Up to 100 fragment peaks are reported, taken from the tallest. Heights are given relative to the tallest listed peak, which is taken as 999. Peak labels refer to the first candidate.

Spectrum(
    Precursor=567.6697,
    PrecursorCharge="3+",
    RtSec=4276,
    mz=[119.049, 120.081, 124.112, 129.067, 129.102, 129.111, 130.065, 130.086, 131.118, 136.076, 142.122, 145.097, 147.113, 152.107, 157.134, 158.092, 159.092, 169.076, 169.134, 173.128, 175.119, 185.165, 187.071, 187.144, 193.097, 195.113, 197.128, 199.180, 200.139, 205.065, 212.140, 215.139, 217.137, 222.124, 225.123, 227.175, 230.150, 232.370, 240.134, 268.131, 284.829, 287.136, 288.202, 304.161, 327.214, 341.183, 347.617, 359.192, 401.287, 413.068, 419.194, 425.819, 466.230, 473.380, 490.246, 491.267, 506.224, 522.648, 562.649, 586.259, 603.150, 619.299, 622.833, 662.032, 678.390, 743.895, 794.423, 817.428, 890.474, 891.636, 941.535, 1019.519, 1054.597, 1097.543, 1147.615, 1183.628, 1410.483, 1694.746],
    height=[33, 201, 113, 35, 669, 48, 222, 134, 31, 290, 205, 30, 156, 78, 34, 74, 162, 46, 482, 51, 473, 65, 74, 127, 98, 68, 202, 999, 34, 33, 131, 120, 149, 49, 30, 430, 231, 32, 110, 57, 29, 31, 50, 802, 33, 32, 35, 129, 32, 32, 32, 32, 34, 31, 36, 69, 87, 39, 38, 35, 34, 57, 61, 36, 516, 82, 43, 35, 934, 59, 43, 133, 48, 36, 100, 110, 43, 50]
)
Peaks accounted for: imm(Y) = 136.076 | y1-NH3+ = 158.092 | y1+ = 175.119 | a2+ = 199.180 | b2+ = 227.175 | y2+ = 288.202 | int. TKE-H2O = 341.183 | int. TKE = 359.192 | y3+ = 401.287 | int. DNYL = 506.224 | y5+ = 678.390 | y7+ = 890.474 | y8+ = 1019.519 | y9+ = 1147.615
First choice: IILITKEPDNYLIR (very high, 99%)
PTMs: none; Elemental formula: C79H133N19O22; Precursor mass error: +0.0 ppm; Matched intensity: 40%; Protein: DNA 3'-5' helicase (BG04_5703, A0A0B6AX20); Residues: 381-394; Order not fixed by the main ion series: L3-T5, P8-D9, N10-Y11

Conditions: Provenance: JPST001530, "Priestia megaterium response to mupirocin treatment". Sample species: Priestia megaterium NBRC 15308 = ATCC 14581. Sample details: strain: NBRC 15308 (ATCC 14581). The peptides come from proteins digested with trypsin. Instrument = Q Exactive.